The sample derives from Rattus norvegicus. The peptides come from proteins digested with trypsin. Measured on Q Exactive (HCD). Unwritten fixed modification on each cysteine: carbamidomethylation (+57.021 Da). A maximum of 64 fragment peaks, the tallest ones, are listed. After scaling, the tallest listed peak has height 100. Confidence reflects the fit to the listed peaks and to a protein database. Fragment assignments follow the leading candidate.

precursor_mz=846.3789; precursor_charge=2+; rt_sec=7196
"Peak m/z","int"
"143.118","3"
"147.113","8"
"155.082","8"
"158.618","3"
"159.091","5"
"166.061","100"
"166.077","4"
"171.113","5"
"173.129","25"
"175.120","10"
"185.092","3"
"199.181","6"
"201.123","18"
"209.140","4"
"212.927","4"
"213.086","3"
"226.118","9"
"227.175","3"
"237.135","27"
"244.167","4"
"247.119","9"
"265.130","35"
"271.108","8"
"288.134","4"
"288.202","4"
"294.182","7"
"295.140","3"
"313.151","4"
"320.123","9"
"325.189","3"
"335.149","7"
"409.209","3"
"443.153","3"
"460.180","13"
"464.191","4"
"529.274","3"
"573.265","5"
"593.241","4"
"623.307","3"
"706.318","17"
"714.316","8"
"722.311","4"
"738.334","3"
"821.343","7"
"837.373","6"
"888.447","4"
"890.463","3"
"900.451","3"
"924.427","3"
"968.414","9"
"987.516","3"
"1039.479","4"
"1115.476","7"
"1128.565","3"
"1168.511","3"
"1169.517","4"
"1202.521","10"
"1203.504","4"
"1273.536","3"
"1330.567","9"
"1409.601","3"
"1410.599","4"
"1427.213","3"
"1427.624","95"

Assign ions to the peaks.
- 175.120: y1
- 335.149: y2
- 464.191: y3
- 593.241: y4
- 706.318: y5
- 821.343: y6
- 968.414: y7
- 1115.476: y8
- 1202.521: y9
- 1273.536: y10
- 1330.567: y11
- 1427.624: y12
- 714.316: y12^2+
- 166.061: b1
- 265.130: b2
- 1409.601: y12-18
- 1410.599: y12-17
- 247.119: b2-18
- 237.135: a2
- 837.373: prec-18^2+
- 155.082: internal PG
- 226.118: internal PGA
- 313.151: internal PGAS
- 325.189: internal VPGA

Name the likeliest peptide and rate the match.
[+27.9949]-HVPGASFFDIEECR
Confidence: 90%

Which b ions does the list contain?
b1 and b2.

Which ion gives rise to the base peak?
m/z 166.061 is identified as b1, representing the first residue (H), charge 1+.